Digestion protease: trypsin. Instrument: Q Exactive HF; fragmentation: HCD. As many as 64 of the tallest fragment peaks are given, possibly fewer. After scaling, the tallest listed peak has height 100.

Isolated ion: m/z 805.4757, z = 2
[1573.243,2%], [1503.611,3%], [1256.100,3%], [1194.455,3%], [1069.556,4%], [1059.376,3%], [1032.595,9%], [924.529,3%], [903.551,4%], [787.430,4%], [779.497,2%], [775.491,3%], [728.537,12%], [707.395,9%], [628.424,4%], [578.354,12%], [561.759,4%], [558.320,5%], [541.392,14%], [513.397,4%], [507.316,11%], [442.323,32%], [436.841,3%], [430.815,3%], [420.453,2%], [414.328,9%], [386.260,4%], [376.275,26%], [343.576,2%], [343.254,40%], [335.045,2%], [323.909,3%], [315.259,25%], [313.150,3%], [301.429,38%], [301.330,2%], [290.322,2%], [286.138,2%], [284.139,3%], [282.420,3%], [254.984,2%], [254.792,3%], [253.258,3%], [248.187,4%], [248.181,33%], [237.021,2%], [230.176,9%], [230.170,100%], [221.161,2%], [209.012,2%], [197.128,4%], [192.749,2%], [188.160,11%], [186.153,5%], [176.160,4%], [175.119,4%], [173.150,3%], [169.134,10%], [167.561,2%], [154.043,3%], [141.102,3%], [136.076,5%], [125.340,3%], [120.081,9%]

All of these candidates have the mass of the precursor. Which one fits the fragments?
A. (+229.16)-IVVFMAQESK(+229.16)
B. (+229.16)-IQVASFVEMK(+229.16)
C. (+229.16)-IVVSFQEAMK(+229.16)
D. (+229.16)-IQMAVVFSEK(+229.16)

C = (+229.16)-IVVSFQEAMK(+229.16). b and y ion matches: 5 for A, 3 for B, 12 for C and 2 for D.

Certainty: secure, 99%
Peak annotations: {"120.08": "imm F", "230.17": "tag ion", "315.26": "a1+", "343.25": "b1+", "376.28": "y1+", "414.33": "a2+", "442.32": "b2+", "507.32": "y2+", "513.40": "a3+", "541.39": "b3+", "578.35": "y3+", "628.42": "b4+", "707.40": "y4+", "775.49": "b5+", "903.55": "b6+", "1032.60": "b7+", "1069.56": "y7+"}